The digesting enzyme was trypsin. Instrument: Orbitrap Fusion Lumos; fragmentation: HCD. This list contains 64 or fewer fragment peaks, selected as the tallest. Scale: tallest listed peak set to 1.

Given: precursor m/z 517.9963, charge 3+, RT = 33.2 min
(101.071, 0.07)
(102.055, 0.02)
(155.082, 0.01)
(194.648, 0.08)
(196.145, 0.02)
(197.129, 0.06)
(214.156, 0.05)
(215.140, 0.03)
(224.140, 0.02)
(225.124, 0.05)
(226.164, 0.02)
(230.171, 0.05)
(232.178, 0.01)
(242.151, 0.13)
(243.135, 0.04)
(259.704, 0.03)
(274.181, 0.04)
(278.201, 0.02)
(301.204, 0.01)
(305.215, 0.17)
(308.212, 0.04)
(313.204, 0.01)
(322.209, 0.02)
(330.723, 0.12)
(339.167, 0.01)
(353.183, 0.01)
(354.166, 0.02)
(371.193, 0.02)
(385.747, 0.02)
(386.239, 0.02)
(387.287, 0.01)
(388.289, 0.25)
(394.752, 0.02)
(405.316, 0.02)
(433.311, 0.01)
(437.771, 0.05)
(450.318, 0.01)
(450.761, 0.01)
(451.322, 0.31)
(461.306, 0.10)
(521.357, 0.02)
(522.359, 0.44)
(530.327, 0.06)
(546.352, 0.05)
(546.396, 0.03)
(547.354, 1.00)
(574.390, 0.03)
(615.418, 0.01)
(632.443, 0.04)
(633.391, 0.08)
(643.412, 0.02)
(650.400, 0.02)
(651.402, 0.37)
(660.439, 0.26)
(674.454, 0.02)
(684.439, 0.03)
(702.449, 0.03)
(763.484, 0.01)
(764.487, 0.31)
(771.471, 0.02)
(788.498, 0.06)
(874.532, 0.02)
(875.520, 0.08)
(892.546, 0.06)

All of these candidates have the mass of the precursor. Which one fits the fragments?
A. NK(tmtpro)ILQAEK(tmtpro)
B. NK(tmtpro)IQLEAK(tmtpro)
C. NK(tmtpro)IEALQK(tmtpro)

B fits best.

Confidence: confident, 99%
Matched peaks:
- 101.071: imm Q
- 102.055: imm E
- 214.156: internal IQ-CO
- 215.140: internal LE-CO
- 225.124: internal LE-H2O
- 226.164: y1++
- 242.151: internal IQ
- 243.135: internal LE
- 274.181: b2++
- 305.215: intact tag
- 322.209: b3-NH3++
- 330.723: b3++
- 353.183: internal QLE-H2O
- 371.193: internal QLE
- 385.747: b4-H2O++
- 386.239: b4-NH3++
- 394.752: b4++
- 433.311: y1-H2O
- 437.771: y5-H2O++
- 451.322: y1
- 522.359: y2
- 530.327: b2-NH3
- 546.396: internal K(tmtpro)I
- 547.354: b2
- 632.443: a3
- 633.391: y3-H2O
- 643.412: b3-NH3
- 651.402: y3
- 660.439: b3
- 674.454: internal K(tmtpro)IQ
- 764.487: y4
- 771.471: b4-NH3
- 788.498: b4
- 874.532: y5-H2O
- 875.520: y5-NH3
- 892.546: y5